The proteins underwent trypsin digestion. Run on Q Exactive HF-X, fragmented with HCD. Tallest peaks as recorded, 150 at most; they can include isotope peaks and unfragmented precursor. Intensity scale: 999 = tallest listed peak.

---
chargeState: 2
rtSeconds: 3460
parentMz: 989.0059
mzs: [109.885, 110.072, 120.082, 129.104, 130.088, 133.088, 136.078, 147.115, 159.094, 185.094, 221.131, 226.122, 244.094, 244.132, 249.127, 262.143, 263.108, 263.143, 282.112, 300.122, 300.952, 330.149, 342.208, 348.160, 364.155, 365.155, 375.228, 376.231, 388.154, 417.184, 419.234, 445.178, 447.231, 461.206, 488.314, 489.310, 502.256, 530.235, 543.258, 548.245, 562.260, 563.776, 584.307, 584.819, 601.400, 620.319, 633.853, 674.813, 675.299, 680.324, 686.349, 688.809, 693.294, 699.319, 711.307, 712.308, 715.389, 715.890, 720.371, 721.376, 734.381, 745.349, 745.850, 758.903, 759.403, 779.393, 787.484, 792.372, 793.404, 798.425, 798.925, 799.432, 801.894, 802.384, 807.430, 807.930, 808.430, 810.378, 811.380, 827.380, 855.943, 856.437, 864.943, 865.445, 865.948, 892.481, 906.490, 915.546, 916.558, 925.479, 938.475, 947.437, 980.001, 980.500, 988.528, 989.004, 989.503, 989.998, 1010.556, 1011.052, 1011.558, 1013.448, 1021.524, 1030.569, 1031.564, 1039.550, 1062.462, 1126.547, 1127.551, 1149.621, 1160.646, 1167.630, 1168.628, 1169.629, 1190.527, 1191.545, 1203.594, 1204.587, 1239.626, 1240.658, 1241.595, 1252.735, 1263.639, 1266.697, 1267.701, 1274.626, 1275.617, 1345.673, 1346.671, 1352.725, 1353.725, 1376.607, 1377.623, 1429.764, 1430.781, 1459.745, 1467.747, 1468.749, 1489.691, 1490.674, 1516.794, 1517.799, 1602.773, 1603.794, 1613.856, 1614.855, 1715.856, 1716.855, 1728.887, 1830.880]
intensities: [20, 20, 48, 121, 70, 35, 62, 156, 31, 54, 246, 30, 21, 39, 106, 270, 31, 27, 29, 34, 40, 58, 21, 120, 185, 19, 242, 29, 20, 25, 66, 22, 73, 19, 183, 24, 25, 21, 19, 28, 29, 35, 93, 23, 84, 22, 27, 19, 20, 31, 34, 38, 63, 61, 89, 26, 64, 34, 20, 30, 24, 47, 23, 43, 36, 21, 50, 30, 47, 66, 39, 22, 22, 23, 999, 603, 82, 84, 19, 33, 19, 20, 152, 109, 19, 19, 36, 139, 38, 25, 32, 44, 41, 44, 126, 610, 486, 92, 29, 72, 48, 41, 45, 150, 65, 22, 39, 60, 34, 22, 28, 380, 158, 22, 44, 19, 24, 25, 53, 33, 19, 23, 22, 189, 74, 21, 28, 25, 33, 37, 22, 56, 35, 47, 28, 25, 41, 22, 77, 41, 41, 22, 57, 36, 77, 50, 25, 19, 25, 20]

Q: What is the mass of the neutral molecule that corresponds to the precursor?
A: That works out to 1975.997 Da: (m/z − 1.00728) × 2.

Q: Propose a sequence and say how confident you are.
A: TFDPSYVHDGAWLLLDK, probability 0.99

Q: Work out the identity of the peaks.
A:
- 110.072: immonium H
- 120.082: immonium F
- 129.104: y1-H2O+
- 130.088: y1-NH3+
- 136.078: immonium Y
- 147.115: y1+
- 159.094: immonium W
- 185.094: int PS
- 221.131: a2+
- 244.094: int DGA
- 244.132: y2-H2O+
- 249.127: b2+
- 262.143: y2+
- 263.108: int FD
- 263.143: int YV
- 282.112: int DPS-H2O
- 300.122: int DPS
- 330.149: int PSY-H2O
- 342.208: int LLD
- 348.160: int PSY
- 364.155: b3+
- 365.155: b3+ isotope
- 375.228: y3+
- 376.231: y3+ isotope
- 447.231: int PSYV
- 461.206: b4+
- 488.314: y4+
- 530.235: b5-H2O+
- 548.245: b5+
- 601.400: y5+
- 633.853: y11++
- 688.809: b12++
- 693.294: b6-H2O+
- 699.319: int PSYVHD
- 711.307: b6+
- 712.308: b6+ isotope
- 715.389: y12++
- 715.890: y12++ isotope
- 745.349: b13++
- 745.850: b13++ isotope
- 758.903: y13++
- 759.403: y13++ isotope
- 787.484: y6+
- 792.372: b7-H2O+
- 798.425: y14-H2O++
- 798.925: y14-H2O++ isotope
- 799.432: y14-H2O++ 2nd isotope
- 801.894: b14++
- 807.430: y14++
- 807.930: y14++ isotope
- 808.430: y14++ 2nd isotope
- 810.378: b7+
- 811.380: b7+ isotope
- 855.943: y15-H2O++
- 856.437: y15-H2O++ isotope
- 864.943: y15++
- 865.445: y15++ isotope
- 865.948: y15++ 2nd isotope
- 915.546: y8+
- 938.475: y16++
- 947.437: b8+
- 980.001: prec-H2O++
- 980.500: prec-H2O++ isotope
- 989.004: prec++
- 989.503: prec++ isotope
- 989.998: prec++ 2nd isotope
- 1030.569: y9+
- 1031.564: y9+ isotope
- 1062.462: b9+
- 1149.621: y10-H2O+
- 1167.630: y10+
- 1168.628: y10+ isotope
- 1169.629: y10+ 2nd isotope
- 1190.527: b11+
- 1266.697: y11+
- 1267.701: y11+ isotope
- 1376.607: b12+
- 1429.764: y12+
- 1489.691: b13+
- 1516.794: y13+
- 1517.799: y13+ isotope
- 1602.773: b14+
- 1613.856: y14+
- 1614.855: y14+ isotope
- 1715.856: b15+
- 1716.855: b15+ isotope
- 1728.887: y15+
- 1830.880: b16+

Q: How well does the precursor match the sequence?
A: Computed m/z 988.9913, giving +14.8 ppm error.

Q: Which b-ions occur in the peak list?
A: b2, b3, b4, b5, b6, b7, b8, b9, b11, b12, b13, b14, b15 and b16.